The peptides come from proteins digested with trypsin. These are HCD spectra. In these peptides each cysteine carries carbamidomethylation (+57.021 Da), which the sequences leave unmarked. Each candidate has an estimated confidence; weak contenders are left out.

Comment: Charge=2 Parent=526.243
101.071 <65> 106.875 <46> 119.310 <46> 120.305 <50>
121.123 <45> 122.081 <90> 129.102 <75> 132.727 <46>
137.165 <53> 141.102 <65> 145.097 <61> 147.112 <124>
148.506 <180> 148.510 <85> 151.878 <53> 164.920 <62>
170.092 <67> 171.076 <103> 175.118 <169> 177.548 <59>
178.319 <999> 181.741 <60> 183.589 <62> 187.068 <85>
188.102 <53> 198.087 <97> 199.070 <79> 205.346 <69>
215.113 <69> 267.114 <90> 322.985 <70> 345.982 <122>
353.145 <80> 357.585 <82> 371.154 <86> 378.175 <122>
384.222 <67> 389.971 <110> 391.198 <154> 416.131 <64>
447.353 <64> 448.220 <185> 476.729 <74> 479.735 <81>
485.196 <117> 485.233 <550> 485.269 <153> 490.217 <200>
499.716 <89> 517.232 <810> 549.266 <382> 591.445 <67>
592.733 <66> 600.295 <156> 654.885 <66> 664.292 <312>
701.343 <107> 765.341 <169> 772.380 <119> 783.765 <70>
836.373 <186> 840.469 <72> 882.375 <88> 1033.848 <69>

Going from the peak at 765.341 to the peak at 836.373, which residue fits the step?
The residue mass of alanine (A) is 71.037, which matches the gap of 71.032.

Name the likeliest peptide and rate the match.
QSATDTGPM(ox)K - very high

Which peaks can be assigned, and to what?
m/z 147.11: y1
m/z 391.20: y3
m/z 448.22: y4
m/z 549.27: y5
m/z 664.29: y6
m/z 765.34: y7
m/z 836.37: y8
m/z 129.10: y1-H2O
m/z 384.22: y4-CH4SO
m/z 485.27: y5-CH4SO
m/z 600.30: y6-CH4SO
m/z 701.34: y7-CH4SO
m/z 772.38: y8-CH4SO
m/z 198.09: b2-H2O
m/z 199.07: b2-NH3
m/z 371.15: b4-NH3
m/z 485.20: b5-H2O
m/z 101.07: a1
m/z 188.10: a2
m/z 517.23: p-H2O^2+

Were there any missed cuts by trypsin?
The peptide contains none.

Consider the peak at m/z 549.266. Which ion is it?
The annotation at m/z 549.266 is y5, which stands for the last 5 residues (TGPMK), charge 1+.

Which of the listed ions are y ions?
y1, y3, y4, y5, y6, y7 and y8.